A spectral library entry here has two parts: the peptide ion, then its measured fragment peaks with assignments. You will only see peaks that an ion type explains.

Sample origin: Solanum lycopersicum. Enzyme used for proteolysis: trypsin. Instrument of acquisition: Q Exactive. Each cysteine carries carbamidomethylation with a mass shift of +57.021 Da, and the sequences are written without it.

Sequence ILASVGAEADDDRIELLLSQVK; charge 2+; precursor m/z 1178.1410
    (147.1126 32) = y1
    (199.1804 41) = a2
    (227.1757 100) = b2
    (246.1817 66) = y2
    (298.2136 25) = b3
    (356.2265 16) = y3-H2O
    (367.2346 50) = b4-H2O
    (385.2454 29) = b4
    (461.2718 97) = y4
    (466.3017 28) = b5-H2O
    (574.3553 54) = y5
    (687.4407 31) = y6
    (778.3817 37) = b15²⁺
    (834.9219 29) = b16²⁺
    (835.4255 42) = b16²⁺ isotope
    (986.0192 16) = y18²⁺
    (1029.5388 33) = y19²⁺
    (1065.0677 41) = y20²⁺
    (1169.1338 41) = precursor-H2O²⁺
    (1198.7545 31) = y10
    (1313.7708 41) = y11
    (1428.8147 36) = y12
    (1555.7634 45) = b15
    (1614.8690 39) = y14
    (1668.8461 33) = b16
    (1743.9122 15) = y15
    (1781.9113 42) = b17
    (1871.9851 75) = y17
    (1894.9950 54) = b18
    (1982.0253 15) = b19
    (2111.1023 27) = y20-H2O
How sure: almost certain, 99%

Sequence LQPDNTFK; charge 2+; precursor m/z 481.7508
    (120.0811 40) = imm F
    (129.1024 39) = y1-H2O
    (130.0864 16) = y1-NH3
    (147.1127 24) = y1
    (185.0918 10) = internal PD-CO
    (213.0874 12) = internal PD
    (225.1228 28) = b2-NH3
    (242.1504 23) = b2
    (294.1815 10) = y2
    (327.1277 17) = internal PDN
    (361.1807 10) = y6²⁺
    (395.2286 9) = y3
    (416.2027 9) = y7-H2O²⁺
    (428.1762 19) = internal PDNT
    (509.2740 20) = y4
    (624.2991 17) = y5
    (721.3514 100) = y6
    (832.3841 10) = y7-NH3
How sure: almost certain, 99%

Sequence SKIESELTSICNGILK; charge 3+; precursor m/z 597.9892
    (129.1025 75) = y1-H2O
    (130.0864 26) = y1-NH3
    (133.0428 12) = imm C(cam)
    (147.1127 47) = y1
    (173.1287 34) = internal SI-CO
    (201.1239 12) = internal SI
    (215.1390 12) = internal LT
    (216.1344 22) = b2
    (217.0818 11) = internal ES
    (243.1341 7) = internal IE
    (260.1974 27) = y2
    (332.1019 25) = internal CNG
    (445.1875 23) = internal ICNG
    (544.3511 21) = y5
    (656.3282 14) = b6-H2O
    (674.3381 41) = b6
    (704.3758 100) = y6
    (769.4132 6) = b7-H2O
    (787.4219 17) = b7
    (817.4555 26) = y7
    (904.4937 49) = y8
    (1005.5391 19) = y9
How sure: almost certain, 99%